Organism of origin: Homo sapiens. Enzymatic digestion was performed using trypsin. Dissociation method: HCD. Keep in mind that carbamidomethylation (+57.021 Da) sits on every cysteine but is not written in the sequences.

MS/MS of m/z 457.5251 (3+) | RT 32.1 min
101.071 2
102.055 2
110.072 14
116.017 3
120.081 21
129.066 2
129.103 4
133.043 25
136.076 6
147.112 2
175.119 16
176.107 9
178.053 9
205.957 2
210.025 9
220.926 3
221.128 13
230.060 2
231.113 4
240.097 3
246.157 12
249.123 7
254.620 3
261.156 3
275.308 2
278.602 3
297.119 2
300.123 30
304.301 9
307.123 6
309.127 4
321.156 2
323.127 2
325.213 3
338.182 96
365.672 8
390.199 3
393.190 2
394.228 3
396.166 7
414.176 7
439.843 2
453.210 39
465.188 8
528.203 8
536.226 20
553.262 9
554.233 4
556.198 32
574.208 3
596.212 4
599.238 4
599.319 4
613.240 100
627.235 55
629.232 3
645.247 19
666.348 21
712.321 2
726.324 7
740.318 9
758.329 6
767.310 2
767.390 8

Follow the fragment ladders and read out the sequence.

The neutral mass of the precursor (m/z 457.5251, 3+) is 1369.553 Da.

The y series is read from the C-terminus and starts from water plus a proton (19.018):
y1 175.119: +156.101 = R
y2 338.182: +163.063 = Y
y3 453.210: +115.028 = D
y4 613.240: +160.030 = C(+57.02)
y5 726.324: +113.084 = L/I
Going from the last y ion to the whole peptide (MH+): 644.24 = a gap that this step does not resolve

b series read N-terminus first; origin at a proton (1.007):
b ion 414.176: +413.169 = a gap that this step does not resolve
b ion 574.208: +160.032 = C(+57.02)
b ion 645.247: +71.039 = A
b ion 758.329: +113.082 = L/I

The steps fix [gap 413.169]CALCDYR, where a mass stands for residues that they leave open. Leu and Ile weigh the same, so both are written L.

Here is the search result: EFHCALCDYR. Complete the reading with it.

413.169 Da is EFH, whose residues add up to 413.170.
Its calculated mass is 1369.554 Da, and the precursor gives 1369.553.

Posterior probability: 0.99
Marked peaks: a1 102.055; immonium H 110.072; immonium F 120.081; immonium C(cam) 133.043; immonium Y 136.076; y1 175.119; a2 249.123; b4-H2O^2 278.602; y4^2 307.123; y2-NH3 321.156; b5^2 323.127; y2 338.182; b3-H2O 396.166; b3 414.176; y3 453.210; b4-H2O 556.198; b4 574.208; y4-NH3 596.212; y4 613.240; b5-H2O 627.235; b5 645.247; y5 726.324; b6-H2O 740.318; b6 758.329